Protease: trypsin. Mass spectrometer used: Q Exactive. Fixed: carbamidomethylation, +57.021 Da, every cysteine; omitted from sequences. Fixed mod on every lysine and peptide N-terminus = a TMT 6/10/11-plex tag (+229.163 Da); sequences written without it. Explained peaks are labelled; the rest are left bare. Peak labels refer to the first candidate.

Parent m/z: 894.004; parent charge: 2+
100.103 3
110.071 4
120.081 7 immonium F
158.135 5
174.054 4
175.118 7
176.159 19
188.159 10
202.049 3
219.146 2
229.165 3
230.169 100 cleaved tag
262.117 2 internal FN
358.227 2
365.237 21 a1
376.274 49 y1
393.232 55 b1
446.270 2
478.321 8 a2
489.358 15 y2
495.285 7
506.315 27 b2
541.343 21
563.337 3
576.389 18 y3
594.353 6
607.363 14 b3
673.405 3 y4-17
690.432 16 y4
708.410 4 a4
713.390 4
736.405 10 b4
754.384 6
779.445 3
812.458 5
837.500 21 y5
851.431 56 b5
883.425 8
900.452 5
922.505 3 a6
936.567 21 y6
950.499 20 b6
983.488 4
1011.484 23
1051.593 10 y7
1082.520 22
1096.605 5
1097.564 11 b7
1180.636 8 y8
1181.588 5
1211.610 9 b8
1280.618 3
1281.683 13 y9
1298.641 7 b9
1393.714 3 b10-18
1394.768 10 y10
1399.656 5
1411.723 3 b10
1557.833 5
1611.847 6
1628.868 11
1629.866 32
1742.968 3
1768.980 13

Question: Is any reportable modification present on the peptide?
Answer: None.

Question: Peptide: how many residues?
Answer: Length: 11 residues.

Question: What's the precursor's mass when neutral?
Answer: It is 1785.993 Da, since (m/z − 1.00728) × 2 gives that value.

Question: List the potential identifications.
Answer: YLTEDVFNSLK
Estimated probability: 99%
Lower-ranked matches: none

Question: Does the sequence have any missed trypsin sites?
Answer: There are none.